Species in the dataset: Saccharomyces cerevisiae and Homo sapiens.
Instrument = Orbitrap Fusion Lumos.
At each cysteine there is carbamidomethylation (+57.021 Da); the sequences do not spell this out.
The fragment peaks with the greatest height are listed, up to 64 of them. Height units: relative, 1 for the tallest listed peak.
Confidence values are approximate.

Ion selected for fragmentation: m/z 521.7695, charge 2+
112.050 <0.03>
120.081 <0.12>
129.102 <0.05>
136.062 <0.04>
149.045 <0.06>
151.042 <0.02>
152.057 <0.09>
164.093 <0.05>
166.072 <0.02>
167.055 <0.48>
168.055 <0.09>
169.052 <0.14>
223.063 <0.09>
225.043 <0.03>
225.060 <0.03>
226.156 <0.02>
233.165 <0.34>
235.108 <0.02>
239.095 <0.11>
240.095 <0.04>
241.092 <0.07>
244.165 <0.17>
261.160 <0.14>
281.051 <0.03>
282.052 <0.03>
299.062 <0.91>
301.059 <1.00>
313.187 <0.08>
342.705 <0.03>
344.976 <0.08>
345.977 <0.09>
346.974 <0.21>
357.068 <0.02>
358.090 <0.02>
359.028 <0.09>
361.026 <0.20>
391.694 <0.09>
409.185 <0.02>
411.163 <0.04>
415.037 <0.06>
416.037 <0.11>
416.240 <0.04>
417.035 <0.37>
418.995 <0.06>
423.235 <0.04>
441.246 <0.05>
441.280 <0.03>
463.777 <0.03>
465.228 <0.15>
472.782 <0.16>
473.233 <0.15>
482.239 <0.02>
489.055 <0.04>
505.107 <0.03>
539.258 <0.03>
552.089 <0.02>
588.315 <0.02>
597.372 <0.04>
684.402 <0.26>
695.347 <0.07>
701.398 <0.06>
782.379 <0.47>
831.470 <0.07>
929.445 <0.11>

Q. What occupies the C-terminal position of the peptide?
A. Lysine [K].

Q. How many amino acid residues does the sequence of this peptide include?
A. Peptide length = 9 residues.

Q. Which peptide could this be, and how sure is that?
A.
  IFSGVKS(ph)PK (confident, 99%)

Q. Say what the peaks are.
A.
Imm-F 120.08
y1-18 129.10
y2-18 226.16
a2 233.17
y2 244.17
b2 261.16
y3-98 313.19
y7-98^2+ 342.71
y7^2+ 391.69
y3 411.16
y8-98^2+ 416.24
y4-98 441.28
y8^2+ 465.23
prec-98^2+ 472.78
y4 539.26
y6-98 597.37
y7-98 684.40
y6 695.35
b7-98 701.40
y7 782.38
y8-98 831.47
y8 929.45

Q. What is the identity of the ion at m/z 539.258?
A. Peak at m/z 539.258, assigned y4: the last 4 residues (KSPK), charge 1+.

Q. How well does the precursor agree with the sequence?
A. A theoretical m/z of 521.7703 puts the error at -1.5 ppm.

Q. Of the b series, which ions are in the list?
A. b2.

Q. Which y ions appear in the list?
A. y2, y3, y4, y6, y7 and y8.